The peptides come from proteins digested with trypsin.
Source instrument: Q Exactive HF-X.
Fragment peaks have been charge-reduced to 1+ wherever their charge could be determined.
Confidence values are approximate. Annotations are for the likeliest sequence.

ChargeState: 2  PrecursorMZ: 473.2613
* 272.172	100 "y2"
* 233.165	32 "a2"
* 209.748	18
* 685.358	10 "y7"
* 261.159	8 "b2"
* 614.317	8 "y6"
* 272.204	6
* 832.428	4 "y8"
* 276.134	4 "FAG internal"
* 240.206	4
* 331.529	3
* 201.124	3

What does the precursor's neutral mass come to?
It comes to 944.508 Da, via (m/z − 1.00728) × 2.

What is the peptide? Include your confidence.
IFAGIGDPR (confident)

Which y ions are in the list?
y2, y6, y7 and y8.

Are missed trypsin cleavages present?
No missed cleavages.

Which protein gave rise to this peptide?
Phycocyanobilin lyase subunit beta (cpcF, P31968, Picosynechococcus sp.), residues 86 to 94.

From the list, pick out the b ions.
b2.